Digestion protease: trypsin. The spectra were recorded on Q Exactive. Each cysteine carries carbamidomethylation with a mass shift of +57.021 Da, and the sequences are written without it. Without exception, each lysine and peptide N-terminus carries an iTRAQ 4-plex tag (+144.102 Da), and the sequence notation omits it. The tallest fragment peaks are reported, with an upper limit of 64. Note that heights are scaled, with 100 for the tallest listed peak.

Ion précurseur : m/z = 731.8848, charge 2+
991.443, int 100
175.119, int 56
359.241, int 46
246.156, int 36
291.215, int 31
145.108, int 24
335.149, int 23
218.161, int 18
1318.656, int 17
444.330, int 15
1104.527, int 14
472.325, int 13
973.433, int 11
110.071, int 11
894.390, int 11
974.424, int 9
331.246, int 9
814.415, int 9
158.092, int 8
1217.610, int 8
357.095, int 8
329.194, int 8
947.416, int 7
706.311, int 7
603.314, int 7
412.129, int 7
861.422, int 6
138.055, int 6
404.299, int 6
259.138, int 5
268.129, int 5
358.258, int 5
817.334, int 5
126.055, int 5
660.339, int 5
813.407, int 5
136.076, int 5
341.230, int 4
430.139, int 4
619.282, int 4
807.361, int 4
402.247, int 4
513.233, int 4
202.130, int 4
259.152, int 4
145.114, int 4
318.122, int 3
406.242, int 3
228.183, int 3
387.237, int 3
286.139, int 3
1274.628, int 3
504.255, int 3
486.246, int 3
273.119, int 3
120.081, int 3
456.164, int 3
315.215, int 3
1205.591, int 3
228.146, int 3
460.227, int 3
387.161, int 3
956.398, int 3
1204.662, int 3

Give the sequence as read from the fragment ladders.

The neutral mass calculated from the precursor m/z 731.8848 and charge 2+ is 1461.755 Da.

y series, read from the C-terminus, beginning at water plus a proton (19.018):
y1 175.119: +156.101 = R
y(n) 619.282: +444.163 = residues left unassigned
y(n) 706.311: +87.029 = S
y(n) 807.361: +101.050 = T
y(n) 894.390: +87.029 = S
y(n) 991.443: +97.053 = P
y(n) 1104.527: +113.084 = L/I
y(n) 1217.610: +113.083 = L/I
Intact peptide (MH+) less the final y ion: 245.15 = T with the terminal +144.10

Beginning at a proton (1.007), read the b ions from the N-terminus:
b1 246.156: +245.149 = T with the terminal +144.10
b2 359.241: +113.085 = L/I
b3 472.325: +113.084 = L/I

The steps fix TLLPSTS[gap 444.163]R, where a mass stands for residues that they leave open. Read L as L or I.

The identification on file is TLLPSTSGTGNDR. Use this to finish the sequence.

444.163 Da is GTGND, whose residues add up to 444.160.
Peptide mass: 1461.755 Da (calculated).

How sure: 99%
Fragment matches: 991.443 (y10), 175.119 (y1), 359.241 (b2), 246.156 (b1), 145.108 (cleaved tag), 218.161 (a1), 444.330 (a3), 1104.527 (y11), 472.325 (b3), 973.433 (y10-H2O), 894.390 (y9), 974.424 (y10-NH3), 331.246 (a2), 158.092 (y1-NH3), 1217.610 (y12), 706.311 (y7), 268.129 (int(PST-H2O)), 341.230 (b2-H2O), 619.282 (y6), 807.361 (y8), 286.139 (int(PST)), 273.119 (y2-NH3), 387.161 (y3-NH3)